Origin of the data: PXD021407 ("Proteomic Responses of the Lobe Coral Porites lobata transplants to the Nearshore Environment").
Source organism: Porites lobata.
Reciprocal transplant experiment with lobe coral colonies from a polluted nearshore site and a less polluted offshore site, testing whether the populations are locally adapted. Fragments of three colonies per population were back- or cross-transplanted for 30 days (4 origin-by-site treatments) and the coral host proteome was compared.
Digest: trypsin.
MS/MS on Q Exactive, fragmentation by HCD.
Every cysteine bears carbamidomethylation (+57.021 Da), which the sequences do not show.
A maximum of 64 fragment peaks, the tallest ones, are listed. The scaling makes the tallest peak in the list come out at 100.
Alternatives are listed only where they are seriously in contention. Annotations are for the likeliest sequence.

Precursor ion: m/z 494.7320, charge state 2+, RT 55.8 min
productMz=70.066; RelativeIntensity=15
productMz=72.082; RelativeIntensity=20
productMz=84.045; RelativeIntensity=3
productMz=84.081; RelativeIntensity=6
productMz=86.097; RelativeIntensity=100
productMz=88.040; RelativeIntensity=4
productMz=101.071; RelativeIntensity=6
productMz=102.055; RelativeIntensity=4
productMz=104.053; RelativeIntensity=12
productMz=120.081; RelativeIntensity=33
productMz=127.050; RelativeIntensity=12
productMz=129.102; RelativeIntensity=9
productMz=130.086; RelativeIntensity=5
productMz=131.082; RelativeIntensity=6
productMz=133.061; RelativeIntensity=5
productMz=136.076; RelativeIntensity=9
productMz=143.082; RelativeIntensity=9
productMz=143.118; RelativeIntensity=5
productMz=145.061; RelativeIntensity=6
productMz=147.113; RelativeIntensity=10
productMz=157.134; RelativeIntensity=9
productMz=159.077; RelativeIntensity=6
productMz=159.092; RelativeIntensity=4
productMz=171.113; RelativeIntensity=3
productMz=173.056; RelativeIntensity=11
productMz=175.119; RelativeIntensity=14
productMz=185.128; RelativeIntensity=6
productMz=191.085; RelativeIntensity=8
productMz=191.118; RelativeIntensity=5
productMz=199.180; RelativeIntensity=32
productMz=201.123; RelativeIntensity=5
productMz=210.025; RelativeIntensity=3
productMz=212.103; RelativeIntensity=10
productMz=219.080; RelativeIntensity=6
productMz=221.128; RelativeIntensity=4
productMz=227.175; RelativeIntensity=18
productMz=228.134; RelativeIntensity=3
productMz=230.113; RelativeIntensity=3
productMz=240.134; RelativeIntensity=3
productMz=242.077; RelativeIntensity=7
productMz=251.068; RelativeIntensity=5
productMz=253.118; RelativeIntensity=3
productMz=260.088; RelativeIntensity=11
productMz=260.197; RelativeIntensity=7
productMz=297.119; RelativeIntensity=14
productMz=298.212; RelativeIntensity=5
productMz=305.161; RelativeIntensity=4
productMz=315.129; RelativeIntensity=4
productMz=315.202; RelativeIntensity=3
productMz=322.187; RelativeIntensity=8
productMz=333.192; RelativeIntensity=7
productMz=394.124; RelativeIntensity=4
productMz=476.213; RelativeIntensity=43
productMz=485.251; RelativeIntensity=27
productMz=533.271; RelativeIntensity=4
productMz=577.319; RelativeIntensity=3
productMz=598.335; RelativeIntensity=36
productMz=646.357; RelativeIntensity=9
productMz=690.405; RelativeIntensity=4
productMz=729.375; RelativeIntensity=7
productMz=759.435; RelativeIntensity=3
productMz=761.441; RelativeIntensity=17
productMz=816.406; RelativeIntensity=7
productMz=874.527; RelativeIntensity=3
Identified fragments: 175.119 = y1 | 322.187 = y2 | 485.251 = y3 | 598.335 = y4 | 729.375 = y5 | 816.406 = y6 | 173.056 = b2 | 260.088 = b3 | 305.161 = y2-NH3 | 242.077 = b3-H2O | 145.061 = a2 | 191.085 = internal SM-CO | 219.080 = internal SM | 86.097 = imm. L/I | 88.040 = imm. D | 104.053 = imm. M | 120.081 = imm. F | 136.076 = imm. Y
Peptide call: GDSMLYFR, 99%
Elemental formula: C44H65N11O13S
Precursor mass error: +1.1 ppm
Bond coverage: 6 of 7
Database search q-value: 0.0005
From protein: NADP-dependent oxidoreductase domain-containing protein (PLOB_00011338, A0ABN8NEC7)
Observed mass: 987.449 Da